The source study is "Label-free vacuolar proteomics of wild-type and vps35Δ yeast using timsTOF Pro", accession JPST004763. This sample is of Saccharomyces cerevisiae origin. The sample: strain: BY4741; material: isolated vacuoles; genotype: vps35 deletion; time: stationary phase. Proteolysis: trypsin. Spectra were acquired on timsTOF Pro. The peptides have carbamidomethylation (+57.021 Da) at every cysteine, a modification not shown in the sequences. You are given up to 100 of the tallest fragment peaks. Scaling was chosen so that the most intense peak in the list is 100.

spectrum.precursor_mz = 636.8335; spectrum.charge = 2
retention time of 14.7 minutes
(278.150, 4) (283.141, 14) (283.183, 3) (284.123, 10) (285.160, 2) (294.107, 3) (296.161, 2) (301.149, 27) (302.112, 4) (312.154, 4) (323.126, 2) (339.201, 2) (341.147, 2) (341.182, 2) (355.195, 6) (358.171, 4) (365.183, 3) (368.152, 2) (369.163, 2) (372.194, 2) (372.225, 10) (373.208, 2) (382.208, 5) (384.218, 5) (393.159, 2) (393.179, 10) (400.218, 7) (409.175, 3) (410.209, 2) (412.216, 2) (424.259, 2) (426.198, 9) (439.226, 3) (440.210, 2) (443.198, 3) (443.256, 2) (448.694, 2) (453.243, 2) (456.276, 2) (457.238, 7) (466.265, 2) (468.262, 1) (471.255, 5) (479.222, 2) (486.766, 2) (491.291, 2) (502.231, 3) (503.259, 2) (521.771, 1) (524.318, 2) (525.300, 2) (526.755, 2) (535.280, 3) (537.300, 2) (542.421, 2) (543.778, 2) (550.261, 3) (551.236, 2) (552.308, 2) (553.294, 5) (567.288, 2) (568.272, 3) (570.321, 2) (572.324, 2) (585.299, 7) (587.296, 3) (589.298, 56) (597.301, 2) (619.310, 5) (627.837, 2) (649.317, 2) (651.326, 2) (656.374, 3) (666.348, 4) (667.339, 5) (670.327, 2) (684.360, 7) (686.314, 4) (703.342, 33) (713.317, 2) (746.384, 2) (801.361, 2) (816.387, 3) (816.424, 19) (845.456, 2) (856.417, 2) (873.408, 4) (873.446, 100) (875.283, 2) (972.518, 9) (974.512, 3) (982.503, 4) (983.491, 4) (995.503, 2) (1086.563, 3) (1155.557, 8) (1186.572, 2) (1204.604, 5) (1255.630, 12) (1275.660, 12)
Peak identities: y2 +MK (278.150); y3 +D (393.179); y5 +PV (589.298); y6 +N (703.342); y7 +L (816.424); y8 +G (873.446); y9 +V (972.518); y9(2+) (486.766); y10 +N (1086.563); y10(2+) (543.778); y11(2+) +S (587.296); b3 +VSN (301.149); b4 +V (400.218); b5 +G (457.238); b6 +L (570.321); b7 +N (684.360); b10 +PVD (995.503); y6-NH3 (686.314); y8-NH3 (856.417); b3-H2O (283.141); b3-NH3 (284.123); b4-H2O (382.208); b5-H2O (439.226); b5-NH3 (440.210); b6-H2O (552.308); b6-NH3 (553.294); b7-H2O (666.348); b7-NH3 (667.339); a4 (372.225); PVD internal (312.154); SNVG internal (358.171); NPVD internal (426.198)
What it could be: {"VSNVGLNPVDMK": "99%"}
Mods: none
Elemental formula: C54H93N15O18S
Precursor mass error: -1.5 ppm
Measured neutral mass: 1271.652 Da
Residues the ladder does not order: P8-V9, M11-K12